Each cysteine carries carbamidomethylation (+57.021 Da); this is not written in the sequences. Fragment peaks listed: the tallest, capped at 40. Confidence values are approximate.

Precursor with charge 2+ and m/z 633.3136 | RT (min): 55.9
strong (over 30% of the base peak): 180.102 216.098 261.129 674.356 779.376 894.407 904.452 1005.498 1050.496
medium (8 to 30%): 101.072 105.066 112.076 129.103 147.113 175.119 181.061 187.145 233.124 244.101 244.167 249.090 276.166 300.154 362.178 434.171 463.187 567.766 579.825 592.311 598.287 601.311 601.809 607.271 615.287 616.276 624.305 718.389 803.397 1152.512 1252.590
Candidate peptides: {"IM(+15.99)TTESNNLAR": "very high, 99%"}
Modifications: oxidation on M2
Elemental formula: C50H88N16O20S
Matched intensity: 38%
Bond coverage: 6 of 10
Protein: Conserved oligomeric Golgi complex subunit 8 (COG8, Q04632)
Position in protein: 144-154
Order not shown by the fragments: S6-A10
Ions assigned: 175.119 = y1 | 261.129 = b2 | 362.178 = b3 | 567.766 = y10-H2O²⁺ | 601.311 = parent-CH4SO²⁺ | 601.809 = parent-CH4SO²⁺ iso1 | 624.305 = parent-H2O²⁺ | 674.356 = y6 | 803.397 = y7 | 904.452 = y8 | 1005.498 = y9 | 1152.512 = y10

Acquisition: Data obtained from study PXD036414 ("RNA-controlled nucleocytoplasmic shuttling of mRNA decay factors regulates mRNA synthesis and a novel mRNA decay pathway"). Organism(s): Saccharomyces cerevisiae. The sample: treatment: anti-FLAG pull-down (bait Xrn1-FLAG); extract: SDS-PAGE in-gel tryptic digest. Proteins were proteolysed with trypsin. For these measurements the instrument was Q Exactive and fragmentation was done by HCD.